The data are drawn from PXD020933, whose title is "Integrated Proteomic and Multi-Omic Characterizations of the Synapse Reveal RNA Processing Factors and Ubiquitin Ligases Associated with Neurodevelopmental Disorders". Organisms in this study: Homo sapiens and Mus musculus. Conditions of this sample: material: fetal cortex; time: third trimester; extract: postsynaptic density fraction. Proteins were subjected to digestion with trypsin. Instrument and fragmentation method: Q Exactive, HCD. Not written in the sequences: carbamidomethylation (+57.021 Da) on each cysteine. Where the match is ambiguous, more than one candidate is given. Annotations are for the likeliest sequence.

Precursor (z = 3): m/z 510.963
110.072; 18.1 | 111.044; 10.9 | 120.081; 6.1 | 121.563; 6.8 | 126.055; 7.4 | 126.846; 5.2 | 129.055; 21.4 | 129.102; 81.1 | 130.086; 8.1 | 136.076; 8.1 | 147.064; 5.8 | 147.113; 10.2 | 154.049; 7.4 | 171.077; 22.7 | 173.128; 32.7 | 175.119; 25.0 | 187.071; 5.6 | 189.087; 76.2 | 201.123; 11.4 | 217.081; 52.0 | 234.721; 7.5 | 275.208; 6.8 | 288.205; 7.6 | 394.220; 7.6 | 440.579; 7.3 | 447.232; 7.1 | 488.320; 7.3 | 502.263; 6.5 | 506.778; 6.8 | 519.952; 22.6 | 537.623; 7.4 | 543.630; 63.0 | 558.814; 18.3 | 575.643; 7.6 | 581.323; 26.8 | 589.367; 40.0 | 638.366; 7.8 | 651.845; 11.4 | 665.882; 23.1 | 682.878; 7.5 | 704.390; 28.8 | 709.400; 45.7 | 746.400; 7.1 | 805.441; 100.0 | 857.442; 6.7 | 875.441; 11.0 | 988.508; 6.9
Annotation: y1 (147.113) | y2 (275.208) | y6 (746.400) | y7 (875.441) | y9^2 (558.814) | y11^2 (665.882) | y12^2 (709.400) | b2 (201.123) | y1-H2O (129.102) | y1-NH3 (130.086) | y7-H2O (857.442) | a2 (173.128)
Top candidate: LSTLKIENEEVKK
Reliability: 99%
Mods: none; Theoretical neutral mass: 1529.8665 Da; Explained intensity: 28%; Backbone bonds with an ion: 7 of 12; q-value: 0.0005; Residues the ladder does not order: T3-L4, K5-I6, N8-V11